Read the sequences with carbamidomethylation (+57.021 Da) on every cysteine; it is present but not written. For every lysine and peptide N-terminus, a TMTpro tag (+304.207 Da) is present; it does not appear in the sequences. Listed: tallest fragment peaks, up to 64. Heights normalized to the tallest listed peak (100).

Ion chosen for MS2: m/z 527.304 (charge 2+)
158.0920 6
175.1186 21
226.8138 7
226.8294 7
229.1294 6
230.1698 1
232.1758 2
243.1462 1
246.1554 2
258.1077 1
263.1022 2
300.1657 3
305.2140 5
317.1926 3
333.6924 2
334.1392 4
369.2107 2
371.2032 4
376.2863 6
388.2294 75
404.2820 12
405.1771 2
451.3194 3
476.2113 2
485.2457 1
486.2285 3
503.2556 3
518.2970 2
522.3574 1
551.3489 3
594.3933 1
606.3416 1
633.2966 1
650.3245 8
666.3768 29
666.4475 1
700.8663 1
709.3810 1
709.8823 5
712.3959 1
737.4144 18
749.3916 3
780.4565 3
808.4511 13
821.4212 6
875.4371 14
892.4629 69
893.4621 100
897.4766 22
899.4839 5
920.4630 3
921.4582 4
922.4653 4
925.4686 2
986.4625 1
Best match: VFDAAAR (99%)
PTMs: only the fixed ones
Theoretical neutral mass: 1052.5939 Da
Share of listed intensity explained: 46%
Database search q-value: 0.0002
Neutral mass: 1052.593 Da
Peak labels: y_1-NH3+ 158.0920; y_1+ 175.1186; y_2-NH3+ 229.1294; y_2+ 246.1554; int DAA 258.1077; int FD 263.1022; y_3-NH3+ 300.1657; cleaved tag 305.2140; y_3+ 317.1926; int FDA 334.1392; y_4-NH3+ 371.2032; a_1+ 376.2863; y_4+ 388.2294; b_1+ 404.2820; int FDAA 405.1771; y_5-H2O+ 485.2457; y_5-NH3+ 486.2285; y_5+ 503.2556; prec-H2O++ 518.2970; b_2+ 551.3489; y_6-NH3+ 633.2966; y_6+ 650.3245; b_3+ 666.3768; b_4+ 737.4144; a_5+ 780.4565; b_5+ 808.4511

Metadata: Protein digestion was performed with trypsin. Recorded on Orbitrap Fusion Lumos.